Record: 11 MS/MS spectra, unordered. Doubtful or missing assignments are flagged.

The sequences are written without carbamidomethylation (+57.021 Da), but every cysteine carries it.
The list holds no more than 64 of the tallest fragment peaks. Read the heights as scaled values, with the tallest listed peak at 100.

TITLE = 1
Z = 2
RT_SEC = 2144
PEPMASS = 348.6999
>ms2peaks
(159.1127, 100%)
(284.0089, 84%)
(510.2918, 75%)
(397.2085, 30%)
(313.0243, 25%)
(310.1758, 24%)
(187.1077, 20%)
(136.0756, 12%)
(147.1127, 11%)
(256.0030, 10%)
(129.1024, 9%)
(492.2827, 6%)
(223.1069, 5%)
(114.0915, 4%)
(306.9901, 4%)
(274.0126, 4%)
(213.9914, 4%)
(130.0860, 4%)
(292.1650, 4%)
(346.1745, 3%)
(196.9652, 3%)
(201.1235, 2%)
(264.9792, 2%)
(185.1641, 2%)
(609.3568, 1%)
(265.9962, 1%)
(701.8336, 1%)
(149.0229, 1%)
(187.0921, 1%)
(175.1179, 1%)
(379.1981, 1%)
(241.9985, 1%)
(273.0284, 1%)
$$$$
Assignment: SVISYK
ID confidence: 99%
Molecular formula: C32H53N7O10; Mass error: -0.2 ppm; From protein: ATP synthase F(1) complex subunit gamma, mitochondrial (ATP5F1C, P36542)
Fragment matches:
ion	m/z
y(1)-H2O	129.1024
y(1)-NH3	130.0860
immonium Y	136.0756
y(1)	147.1127
a(2)	159.1127
b(2)	187.1077
int(IS)	201.1235
y(2)-H2O	292.1650
y(2)	310.1758
y(3)-H2O	379.1981
y(3)	397.2085
y(4)-H2O	492.2827
y(4)	510.2918
y(5)	609.3568

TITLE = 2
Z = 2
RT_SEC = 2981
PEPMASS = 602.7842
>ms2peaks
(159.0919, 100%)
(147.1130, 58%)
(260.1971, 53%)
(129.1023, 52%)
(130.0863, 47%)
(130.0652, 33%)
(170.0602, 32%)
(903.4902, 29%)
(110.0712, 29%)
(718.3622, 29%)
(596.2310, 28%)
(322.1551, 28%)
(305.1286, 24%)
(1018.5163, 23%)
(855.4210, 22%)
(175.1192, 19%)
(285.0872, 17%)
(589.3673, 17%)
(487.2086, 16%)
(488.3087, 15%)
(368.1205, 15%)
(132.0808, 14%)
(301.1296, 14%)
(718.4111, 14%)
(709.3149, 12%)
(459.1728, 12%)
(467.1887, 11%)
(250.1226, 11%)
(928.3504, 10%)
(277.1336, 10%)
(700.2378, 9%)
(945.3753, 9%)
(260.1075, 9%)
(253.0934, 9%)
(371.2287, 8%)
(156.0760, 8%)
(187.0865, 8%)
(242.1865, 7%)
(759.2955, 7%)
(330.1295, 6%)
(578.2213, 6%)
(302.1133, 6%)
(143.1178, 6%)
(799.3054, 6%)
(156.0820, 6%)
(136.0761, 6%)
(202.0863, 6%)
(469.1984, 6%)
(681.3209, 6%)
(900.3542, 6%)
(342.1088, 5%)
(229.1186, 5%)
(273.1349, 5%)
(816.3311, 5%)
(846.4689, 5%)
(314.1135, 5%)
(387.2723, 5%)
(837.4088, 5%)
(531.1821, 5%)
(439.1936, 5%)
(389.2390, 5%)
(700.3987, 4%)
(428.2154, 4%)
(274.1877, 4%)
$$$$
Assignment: WYHN(deam)DVELK
ID confidence: 99%
Molecular formula: C56H77N13O17; Mass error: -1.8 ppm; From protein: Titin (TTN, Q8WZ42)
Fragment matches:
ion	m/z
immonium H	110.0712
y(1)-H2O	129.1023
y(1)-NH3	130.0863
immonium Y	136.0761
y(1)	147.1130
immonium W	159.0919
int(VE)	229.1186
y(2)-H2O	242.1865
int(HN(deam))	253.0934
y(2)	260.1971
int(YH-CO)	273.1349
int(YH)	301.1296
a(2)	322.1551
int(N(deam)DV)	330.1295
int(HN(deam)D)	368.1205
y(3)-H2O	371.2287
y(3)	389.2390
y(7)++	428.2154
int(N(deam)DVE)	459.1728
int(HN(deam)DV)	467.1887
b(3)-H2O	469.1984
b(3)	487.2086
y(4)	488.3087
int(YHN(deam)D)	531.1821
b(5)-NH3	700.2378
y(6)	718.3622
b(6)-NH3	799.3054
b(6)	816.3311
y(7)-H2O	837.4088
y(7)	855.4210
b(7)-NH3	928.3504
b(7)	945.3753

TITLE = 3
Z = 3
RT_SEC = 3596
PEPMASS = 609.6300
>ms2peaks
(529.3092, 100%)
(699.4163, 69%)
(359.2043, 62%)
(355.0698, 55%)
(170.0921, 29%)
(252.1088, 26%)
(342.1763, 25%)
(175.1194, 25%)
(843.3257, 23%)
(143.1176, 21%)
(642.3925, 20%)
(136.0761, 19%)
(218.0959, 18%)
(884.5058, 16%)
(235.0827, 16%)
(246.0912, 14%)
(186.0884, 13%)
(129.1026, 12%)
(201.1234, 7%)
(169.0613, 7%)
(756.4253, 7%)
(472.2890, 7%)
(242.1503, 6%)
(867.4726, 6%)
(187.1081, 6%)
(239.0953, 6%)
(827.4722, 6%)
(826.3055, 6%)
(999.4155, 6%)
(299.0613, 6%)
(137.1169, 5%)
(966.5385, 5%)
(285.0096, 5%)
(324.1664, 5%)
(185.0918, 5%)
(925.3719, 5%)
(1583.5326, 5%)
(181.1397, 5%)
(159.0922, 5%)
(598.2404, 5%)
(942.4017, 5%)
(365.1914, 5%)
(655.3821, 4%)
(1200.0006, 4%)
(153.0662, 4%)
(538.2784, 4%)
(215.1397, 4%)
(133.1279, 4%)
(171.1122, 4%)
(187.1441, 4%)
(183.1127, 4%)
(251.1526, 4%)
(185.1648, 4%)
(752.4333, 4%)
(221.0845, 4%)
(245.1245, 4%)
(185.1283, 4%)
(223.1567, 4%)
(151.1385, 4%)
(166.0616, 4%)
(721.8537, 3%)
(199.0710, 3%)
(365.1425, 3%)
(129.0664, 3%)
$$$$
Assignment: NMMNHSQVGQGIGIPSR selected as M+1
ID confidence: 90%
Molecular formula: C74H124N26O24S2; From protein: CCR4-NOT transcription complex subunit 2 (CNOT2, Q9NZN8)
Fragment matches:
ion	m/z
int(GI-CO)	143.1176
int(GI)	171.1122
y(1)	175.1194
int(PS)	185.0918
int(GQ)	186.0884
a(2)	218.0959
y(2)-NH3	245.1245
b(2)	246.0912
int(NH)	252.1088
y(3)-NH3	342.1763
y(3)	359.2043
y(4)	472.2890
y(5)	529.3092
y(6)	642.3925
y(7)	699.4163
b(7)-NH3	826.3055
y(8)	827.4722
b(7)	843.3257
y(9)-NH3	867.4726
b(8)-NH3	925.3719
b(8)	942.4017
y(10)-NH3	966.5385
b(9)	999.4155

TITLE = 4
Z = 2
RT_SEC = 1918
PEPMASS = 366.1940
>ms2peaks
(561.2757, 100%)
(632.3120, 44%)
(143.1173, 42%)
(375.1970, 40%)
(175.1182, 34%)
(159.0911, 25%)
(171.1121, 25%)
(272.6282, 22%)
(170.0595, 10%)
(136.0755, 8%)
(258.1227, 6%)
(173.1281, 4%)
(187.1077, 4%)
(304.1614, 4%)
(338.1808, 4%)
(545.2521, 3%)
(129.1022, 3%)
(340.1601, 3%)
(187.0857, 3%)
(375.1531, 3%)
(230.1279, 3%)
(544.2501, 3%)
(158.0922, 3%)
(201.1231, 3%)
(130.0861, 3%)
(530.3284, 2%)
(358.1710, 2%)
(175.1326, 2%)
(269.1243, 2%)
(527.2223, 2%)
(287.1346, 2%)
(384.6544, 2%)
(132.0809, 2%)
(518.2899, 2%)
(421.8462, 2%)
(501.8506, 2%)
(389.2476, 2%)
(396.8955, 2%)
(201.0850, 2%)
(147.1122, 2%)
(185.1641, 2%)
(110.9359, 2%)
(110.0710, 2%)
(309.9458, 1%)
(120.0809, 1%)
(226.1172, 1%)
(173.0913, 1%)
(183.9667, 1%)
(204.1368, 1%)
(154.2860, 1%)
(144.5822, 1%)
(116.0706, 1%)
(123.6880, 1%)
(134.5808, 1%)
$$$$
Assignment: VAWAER
ID confidence: 99%
Molecular formula: C33H50N10O9; Mass error: -3.8 ppm; From protein: Polycystin-2 (PKD2, Q13563)
Fragment matches:
ion	m/z
a(2)	143.1173
y(1)-NH3	158.0922
immonium W	159.0911
b(2)	171.1121
int(AE-CO)	173.0913
y(1)	175.1182
int(AE)	201.0850
int(AW-CO)	230.1279
int(AW)	258.1227
y(4)-NH3++	272.6282
y(2)-NH3	287.1346
y(2)	304.1614
y(3)-NH3	358.1710
y(3)	375.1970
y(4)-NH3	544.2501
y(4)	561.2757
y(5)	632.3120

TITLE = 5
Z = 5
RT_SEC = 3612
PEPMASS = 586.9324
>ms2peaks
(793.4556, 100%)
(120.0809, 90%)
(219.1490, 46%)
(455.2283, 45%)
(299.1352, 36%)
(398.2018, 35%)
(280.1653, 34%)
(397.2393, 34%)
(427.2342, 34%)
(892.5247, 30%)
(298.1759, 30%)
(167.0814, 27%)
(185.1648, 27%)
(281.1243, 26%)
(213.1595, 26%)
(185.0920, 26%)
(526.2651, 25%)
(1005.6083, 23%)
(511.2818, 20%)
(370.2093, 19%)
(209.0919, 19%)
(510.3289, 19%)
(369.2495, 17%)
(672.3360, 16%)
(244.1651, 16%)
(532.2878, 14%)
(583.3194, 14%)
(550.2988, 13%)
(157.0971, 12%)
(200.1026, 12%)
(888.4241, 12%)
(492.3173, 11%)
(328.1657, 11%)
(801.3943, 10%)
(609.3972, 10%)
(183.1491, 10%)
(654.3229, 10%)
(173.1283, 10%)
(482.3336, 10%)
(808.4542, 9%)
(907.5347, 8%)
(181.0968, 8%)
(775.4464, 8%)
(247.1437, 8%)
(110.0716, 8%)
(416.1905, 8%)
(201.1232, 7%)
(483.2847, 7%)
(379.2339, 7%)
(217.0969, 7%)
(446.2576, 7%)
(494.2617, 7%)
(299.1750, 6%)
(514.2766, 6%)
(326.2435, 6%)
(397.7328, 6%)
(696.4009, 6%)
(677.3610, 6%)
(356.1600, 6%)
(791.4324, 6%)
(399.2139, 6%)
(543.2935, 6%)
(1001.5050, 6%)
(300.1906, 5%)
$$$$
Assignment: EPFVAQFSLPSNVLPSLVLVPLHTTPK
ID confidence: 90%
Molecular formula: C139H220N32O37; Mass error: -2.1 ppm; From protein: Deoxyribonuclease-1-like 1 (DNASE1L1, P49184)
Fragment matches:
ion	m/z
immonium H	110.0716
immonium F	120.0809
int(PS-CO)	157.0971
int(PS-H2O)	167.0814
int(SL-CO)	173.1283
int(PS)	185.0920
int(VL-CO)	185.1648
int(AQ)	200.1026
int(SL)	201.1232
b(2)-H2O	209.0919
int(VL)	213.1595
int(FV-CO)	219.1490
y(2)	244.1651
int(FV)	247.1437
int(PSN-H2O)	281.1243
y(8)+++	298.1759
int(PSN)	299.1352
int(SLV)	300.1906
int(LVL)	326.2435
b(3)-H2O	356.1600
int(PSNV)	398.2018
y(4)	446.2576
b(4)-H2O	455.2283
int(PSLVL)	510.3289
b(5)-H2O	526.2651
int(PFVAQ)	543.2935
int(PLHTT)	550.2988
y(5)	583.3194
int(PSLVLV)	609.3972
b(6)-H2O	654.3229
b(6)	672.3360
y(6)	696.4009
y(7)-H2O	775.4464
y(7)	793.4556
b(7)-H2O	801.3943
b(8)-H2O	888.4241
y(8)	892.5247
b(9)-H2O	1001.5050
y(9)	1005.6083

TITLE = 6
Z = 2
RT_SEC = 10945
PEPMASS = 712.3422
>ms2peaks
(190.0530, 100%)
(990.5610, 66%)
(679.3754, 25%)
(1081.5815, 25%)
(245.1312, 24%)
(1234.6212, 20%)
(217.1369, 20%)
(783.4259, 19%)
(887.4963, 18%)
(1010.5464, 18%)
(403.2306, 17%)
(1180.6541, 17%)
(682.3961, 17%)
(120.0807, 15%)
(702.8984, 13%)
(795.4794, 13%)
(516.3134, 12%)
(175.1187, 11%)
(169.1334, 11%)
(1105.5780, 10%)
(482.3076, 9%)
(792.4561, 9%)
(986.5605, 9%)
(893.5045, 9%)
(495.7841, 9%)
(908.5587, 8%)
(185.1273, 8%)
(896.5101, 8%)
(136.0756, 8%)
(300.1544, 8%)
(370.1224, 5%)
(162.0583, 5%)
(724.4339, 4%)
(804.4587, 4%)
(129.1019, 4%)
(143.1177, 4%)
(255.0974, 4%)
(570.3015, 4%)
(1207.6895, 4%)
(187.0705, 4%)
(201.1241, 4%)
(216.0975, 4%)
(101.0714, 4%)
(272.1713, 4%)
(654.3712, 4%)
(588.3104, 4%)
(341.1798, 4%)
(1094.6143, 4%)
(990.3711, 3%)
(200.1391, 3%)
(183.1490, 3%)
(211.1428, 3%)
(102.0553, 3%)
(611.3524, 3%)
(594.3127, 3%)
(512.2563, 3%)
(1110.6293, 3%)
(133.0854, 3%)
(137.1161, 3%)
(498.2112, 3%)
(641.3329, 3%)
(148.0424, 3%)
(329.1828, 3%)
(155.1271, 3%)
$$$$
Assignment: (ac)-M(ox)EDPTLYIVER
ID confidence: 99%
Molecular formula: C62H98N14O22S; Mass error: -0.2 ppm; From protein: Caveolae-associated protein 1 (CAVIN1, Q6NZI2)
Fragment matches:
ion	m/z
immonium E	102.0553
immonium Y	136.0756
a(1)	162.0583
y(1)	175.1187
b(1)	190.0530
b(2)-CH4SO	255.0974
b(3)-CH4SO	370.1224
y(3)	403.2306
y(8)++	495.7841
y(4)	516.3134
y(5)	679.3754
y(6)	792.4561
y(7)	893.5045
y(8)	990.5610
y(9)	1105.5780
y(10)	1234.6212

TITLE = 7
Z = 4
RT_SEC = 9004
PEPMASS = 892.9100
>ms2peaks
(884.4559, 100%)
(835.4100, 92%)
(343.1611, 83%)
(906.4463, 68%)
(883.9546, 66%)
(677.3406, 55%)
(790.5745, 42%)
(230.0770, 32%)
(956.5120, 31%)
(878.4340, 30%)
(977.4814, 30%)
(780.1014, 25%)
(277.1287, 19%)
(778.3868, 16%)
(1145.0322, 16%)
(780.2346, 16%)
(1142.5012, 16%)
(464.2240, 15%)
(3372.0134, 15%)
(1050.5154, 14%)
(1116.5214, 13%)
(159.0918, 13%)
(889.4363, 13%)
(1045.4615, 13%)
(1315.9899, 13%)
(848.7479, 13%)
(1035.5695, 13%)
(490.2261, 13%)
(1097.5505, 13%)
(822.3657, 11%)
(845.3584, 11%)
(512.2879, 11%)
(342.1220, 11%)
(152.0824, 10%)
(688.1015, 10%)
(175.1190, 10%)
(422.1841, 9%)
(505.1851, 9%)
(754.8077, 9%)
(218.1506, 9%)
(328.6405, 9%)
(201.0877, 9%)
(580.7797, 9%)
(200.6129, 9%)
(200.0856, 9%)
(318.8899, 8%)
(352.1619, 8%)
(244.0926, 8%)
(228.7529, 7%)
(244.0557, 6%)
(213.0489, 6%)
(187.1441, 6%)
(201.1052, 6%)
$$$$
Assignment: NDLFLSEVFHQAM(ox)VDVNEEGTEAAAGTGGVMTGR
ID confidence: 90%
Molecular formula: C150H234N42O55S2; Mass error: -3.8 ppm; From protein: Plasminogen activator inhibitor 2 (SERPINB2, P05120)
Fragment matches:
ion	m/z
y(1)	175.1190
b(2)-NH3	213.0489
b(2)	230.0770
b(3)	343.1611
y(4)	464.2240
b(4)	490.2261
y(7)	677.3406
y(8)	778.3868
y(9)	835.4100
y(10)	906.4463
y(11)	977.4814

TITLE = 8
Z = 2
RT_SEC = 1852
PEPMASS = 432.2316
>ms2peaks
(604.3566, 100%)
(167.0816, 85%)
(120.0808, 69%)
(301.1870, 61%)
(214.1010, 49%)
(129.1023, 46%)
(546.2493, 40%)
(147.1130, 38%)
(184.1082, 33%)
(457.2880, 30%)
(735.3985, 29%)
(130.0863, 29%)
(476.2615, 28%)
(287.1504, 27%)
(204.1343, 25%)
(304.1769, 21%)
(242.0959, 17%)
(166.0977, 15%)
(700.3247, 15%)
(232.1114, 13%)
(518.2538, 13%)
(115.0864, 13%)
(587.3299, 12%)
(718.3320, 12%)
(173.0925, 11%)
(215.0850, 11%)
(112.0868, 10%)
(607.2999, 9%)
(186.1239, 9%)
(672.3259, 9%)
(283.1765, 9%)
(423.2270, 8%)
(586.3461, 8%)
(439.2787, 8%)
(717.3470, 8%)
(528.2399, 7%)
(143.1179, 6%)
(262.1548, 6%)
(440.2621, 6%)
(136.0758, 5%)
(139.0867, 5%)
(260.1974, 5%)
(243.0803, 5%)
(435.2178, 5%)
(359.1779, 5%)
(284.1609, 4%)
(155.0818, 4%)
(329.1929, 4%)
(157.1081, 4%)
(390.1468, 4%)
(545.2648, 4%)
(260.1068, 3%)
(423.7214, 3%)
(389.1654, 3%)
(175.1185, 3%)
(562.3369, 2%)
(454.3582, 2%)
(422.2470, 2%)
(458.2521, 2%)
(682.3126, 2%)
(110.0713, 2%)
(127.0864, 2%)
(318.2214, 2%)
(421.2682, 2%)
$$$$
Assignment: QMFRPGK
ID confidence: 99%
Molecular formula: C38H62N12O9S; Mass error: +0.4 ppm; From protein: Synaptopodin 2-like protein (SYNPO2L, Q9H987)
Fragment matches:
ion	m/z
immonium R-NH3	112.0868
immonium F	120.0808
int(PG-CO)	127.0864
y(1)-H2O	129.1023
y(1)-NH3	130.0863
y(1)	147.1130
int(PG)	155.0818
y(2)-H2O	186.1239
y(2)	204.1343
a(2)	232.1114
b(2)-H2O	242.0959
b(2)-NH3	243.0803
b(2)	260.1068
y(3)-H2O	283.1765
y(3)-NH3	284.1609
y(3)	301.1870
int(FR)	304.1769
b(6)++	359.1779
b(3)-H2O	389.1654
b(3)-NH3	390.1468
p-H2O++	423.2270
p-NH3++	423.7214
int(MFR)	435.2178
y(4)-H2O	439.2787
y(4)-NH3	440.2621
y(4)	457.2880
int(FRPG)	458.2521
b(4)-H2O	545.2648
b(4)-NH3	546.2493
y(5)-NH3	587.3299
y(5)	604.3566
b(6)-NH3	700.3247
b(6)	717.3470
y(6)	735.3985

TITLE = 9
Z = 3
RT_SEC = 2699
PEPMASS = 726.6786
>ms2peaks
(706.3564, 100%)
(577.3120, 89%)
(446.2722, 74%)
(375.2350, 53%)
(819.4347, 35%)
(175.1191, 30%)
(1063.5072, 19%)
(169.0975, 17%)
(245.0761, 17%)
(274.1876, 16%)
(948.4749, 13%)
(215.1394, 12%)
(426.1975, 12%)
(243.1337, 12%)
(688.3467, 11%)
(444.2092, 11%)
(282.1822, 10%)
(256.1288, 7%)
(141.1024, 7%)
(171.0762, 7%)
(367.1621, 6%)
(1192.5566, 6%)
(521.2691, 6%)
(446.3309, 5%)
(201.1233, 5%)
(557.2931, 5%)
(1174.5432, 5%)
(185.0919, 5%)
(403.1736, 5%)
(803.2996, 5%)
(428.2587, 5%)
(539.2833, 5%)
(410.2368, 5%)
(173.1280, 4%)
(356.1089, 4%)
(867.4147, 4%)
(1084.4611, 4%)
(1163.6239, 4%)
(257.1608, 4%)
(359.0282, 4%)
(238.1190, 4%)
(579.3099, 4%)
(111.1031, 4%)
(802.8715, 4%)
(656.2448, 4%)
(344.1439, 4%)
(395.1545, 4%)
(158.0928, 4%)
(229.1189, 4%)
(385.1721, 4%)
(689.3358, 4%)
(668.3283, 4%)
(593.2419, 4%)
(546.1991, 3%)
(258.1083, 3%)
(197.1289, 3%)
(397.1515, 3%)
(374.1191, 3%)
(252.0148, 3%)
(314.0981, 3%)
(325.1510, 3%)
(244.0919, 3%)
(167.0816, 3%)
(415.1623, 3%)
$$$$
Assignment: TSSPAIQN(deam)SVEDELEMATVR
ID confidence: 50%
Alternative assignments: TSSPAIQ(deam)NSVEDELEMATVR (50%)
Localization is not certain.
From protein: Kv channel-interacting protein 4 (KCNIP4, Q6PIL6)
Fragment matches (top candidate):
ion	m/z
int(PA-CO)	141.1024
y(1)-NH3	158.0928
int(SP-H2O)	167.0816
int(PA)	169.0975
b(2)-H2O	171.0762
int(TV-CO)	173.1280
y(1)	175.1191
int(SP)	185.0919
int(TV)	201.1233
int(EL-CO)	215.1394
int(VE)	229.1189
int(SPA-H2O)	238.1190
int(EL)	243.1337
int(QN(deam))	244.0919
int(ED)	245.0761
int(SPA)	256.1288
y(2)-NH3	257.1608
b(3)-H2O	258.1083
y(2)	274.1876
int(PAI)	282.1822
int(VED)	344.1439
int(EDE-H2O)	356.1089
int(EDE)	374.1191
y(3)	375.2350
int(PAIQ)	410.2368
b(5)-H2O	426.1975
y(4)-H2O	428.2587
b(5)	444.2092
y(4)	446.2722
b(6)-H2O	539.2833
b(6)	557.2931
y(5)	577.3120
b(7)-NH3	668.3283
y(6)-H2O	688.3467
y(6)-NH3	689.3358
y(6)	706.3564
y(7)	819.4347
y(8)	948.4749
y(9)	1063.5072
y(10)-H2O	1174.5432
y(10)	1192.5566

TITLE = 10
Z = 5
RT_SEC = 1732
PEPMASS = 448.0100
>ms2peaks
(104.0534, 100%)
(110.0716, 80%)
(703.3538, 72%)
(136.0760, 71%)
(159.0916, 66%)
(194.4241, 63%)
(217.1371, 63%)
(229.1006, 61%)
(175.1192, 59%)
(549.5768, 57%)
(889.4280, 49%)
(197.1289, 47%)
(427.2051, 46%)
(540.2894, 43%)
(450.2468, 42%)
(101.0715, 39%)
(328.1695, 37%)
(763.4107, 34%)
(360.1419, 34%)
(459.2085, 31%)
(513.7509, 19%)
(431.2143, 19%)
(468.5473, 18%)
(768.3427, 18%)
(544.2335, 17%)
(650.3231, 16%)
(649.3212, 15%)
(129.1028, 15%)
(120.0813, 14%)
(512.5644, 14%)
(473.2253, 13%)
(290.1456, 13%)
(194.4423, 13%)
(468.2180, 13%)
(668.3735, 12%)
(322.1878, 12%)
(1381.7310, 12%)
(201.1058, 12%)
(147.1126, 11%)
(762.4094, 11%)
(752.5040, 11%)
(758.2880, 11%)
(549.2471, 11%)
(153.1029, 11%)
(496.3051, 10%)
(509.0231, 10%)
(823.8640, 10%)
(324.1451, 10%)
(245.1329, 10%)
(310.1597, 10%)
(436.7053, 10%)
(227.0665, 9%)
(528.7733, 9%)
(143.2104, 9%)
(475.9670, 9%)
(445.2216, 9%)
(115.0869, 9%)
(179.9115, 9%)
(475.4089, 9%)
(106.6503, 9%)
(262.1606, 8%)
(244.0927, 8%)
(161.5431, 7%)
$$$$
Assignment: VPMMLQDQEHHWYLHDR selected as M+1
ID confidence: 85%
Alternative assignments: anything else (15%)
Molecular formula: C99H143N29O27S2; From protein: Kallistatin (SERPINA4, P29622)
Fragment matches:
ion	m/z
immonium Q	101.0715
immonium M	104.0534
immonium H	110.0716
immonium Y	136.0760
immonium W	159.0916
y(1)	175.1192
b(2)	197.1289
int(PM-CO)	201.1058
int(ML-CO)	217.1371
int(PM)	229.1006
int(QD)	244.0927
int(ML)	245.1329
y(2)	290.1456
b(3)-H2O	310.1597
int(HW)	324.1451
b(3)	328.1695
int(PMM)	360.1419
y(3)	427.2051
a(4)	431.2143
y(6)-NH3++	436.7053
y(6)++	445.2216
b(4)	459.2085
int(PMML)	473.2253
y(11)+++	512.5644
y(7)++	513.7509
y(4)	540.2894
y(5)	703.3538
y(11)++	768.3427
y(12)-NH3++	823.8640
y(6)	889.4280

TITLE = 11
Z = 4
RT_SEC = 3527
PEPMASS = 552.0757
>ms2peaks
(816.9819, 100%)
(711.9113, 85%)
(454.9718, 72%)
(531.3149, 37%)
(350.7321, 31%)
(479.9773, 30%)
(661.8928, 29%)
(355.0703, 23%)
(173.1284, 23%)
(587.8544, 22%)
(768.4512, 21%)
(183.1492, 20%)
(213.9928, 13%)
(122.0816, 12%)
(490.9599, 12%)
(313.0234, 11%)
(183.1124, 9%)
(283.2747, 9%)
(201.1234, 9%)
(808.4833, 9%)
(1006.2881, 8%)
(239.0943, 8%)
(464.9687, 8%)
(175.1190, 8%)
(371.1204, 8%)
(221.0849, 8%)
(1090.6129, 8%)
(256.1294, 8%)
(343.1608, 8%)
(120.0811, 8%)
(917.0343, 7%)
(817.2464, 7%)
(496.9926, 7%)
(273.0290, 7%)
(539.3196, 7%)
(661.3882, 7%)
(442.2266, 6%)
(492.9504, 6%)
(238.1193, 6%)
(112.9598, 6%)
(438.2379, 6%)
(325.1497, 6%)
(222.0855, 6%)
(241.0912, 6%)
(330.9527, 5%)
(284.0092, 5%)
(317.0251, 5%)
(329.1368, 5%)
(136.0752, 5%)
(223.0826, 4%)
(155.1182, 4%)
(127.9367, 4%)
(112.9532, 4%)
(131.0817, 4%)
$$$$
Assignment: LSATTVPLTFLFVDRKLQR
ID confidence: 99%
Molecular formula: C102H169N27O27; Mass error: +2.5 ppm; From protein: Ret finger protein-like 2 (RFPL2, O75678)
Fragment matches:
ion	m/z
immonium F	120.0811
a(2)	173.1284
y(1)	175.1190
b(2)-H2O	183.1124
b(2)	201.1234
y(5)++	350.7321
y(8)++	531.3149
y(9)++	587.8544
y(10)++	661.3882
y(11)++	711.9113
y(12)++	768.4512
y(13)++	816.9819
y(15)++	917.0343

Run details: Source organism: Homo sapiens. Proteolytic enzyme: trypsin. MS/MS fragmentation: HCD.